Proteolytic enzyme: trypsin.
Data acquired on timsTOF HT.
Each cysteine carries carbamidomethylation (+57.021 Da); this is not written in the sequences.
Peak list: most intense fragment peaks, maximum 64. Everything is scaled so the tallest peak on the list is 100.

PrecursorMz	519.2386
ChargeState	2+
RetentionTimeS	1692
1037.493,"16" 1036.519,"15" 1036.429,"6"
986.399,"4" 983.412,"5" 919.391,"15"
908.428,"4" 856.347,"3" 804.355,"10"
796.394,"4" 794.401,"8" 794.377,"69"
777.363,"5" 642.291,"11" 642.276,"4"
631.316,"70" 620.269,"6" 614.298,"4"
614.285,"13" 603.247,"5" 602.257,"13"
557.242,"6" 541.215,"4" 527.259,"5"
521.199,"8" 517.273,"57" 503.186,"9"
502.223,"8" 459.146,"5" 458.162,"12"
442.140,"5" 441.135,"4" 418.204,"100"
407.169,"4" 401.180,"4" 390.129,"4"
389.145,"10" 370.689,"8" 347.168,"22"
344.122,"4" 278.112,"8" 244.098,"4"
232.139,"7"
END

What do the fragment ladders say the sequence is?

With m/z 519.2386 and charge 2+, the precursor has a neutral mass of 1036.463 Da.

y ladder, read from the C-terminal end, beginning with water plus a proton (19.018):
y2 232.139: +213.121 = a gap that could be G + R, or N + V
y3 347.168: +115.029 = D
y4 418.204: +71.036 = A
y5 517.273: +99.069 = V
y6 631.316: +114.043 = N
y7 794.377: +163.061 = Y
y8 908.428: +114.051 = N
Last y ion to MH+: 129.04 = E

The b ladder begins at 1.007 (a proton) and is read from the N-terminus:
b(n) 521.199: +520.192 = a gap (residues unknown)
b(n) 620.269: +99.070 = V

Result: ENYNVAD<gap 213.121>, incomplete where a mass is shown.

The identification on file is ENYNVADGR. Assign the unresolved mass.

213.121 Da is GR, whose residues add up to 213.123.
The peptide's calculated mass is 1036.457 Da.

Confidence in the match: 99%
What each peak is:
mz,ion
418.204,y_4
631.316,y_6
794.377,y_7
517.273,y_5
347.168,y_3
602.257,b_5-H2O
614.285,y_6-NH3
389.145,b_3-H2O
503.186,b_4-H2O
278.112,internal NY
521.199,b_4
232.139,y_2
620.269,b_5
603.247,b_5-NH3
390.129,b_3-NH3
401.180,y_4-NH3
908.428,y_8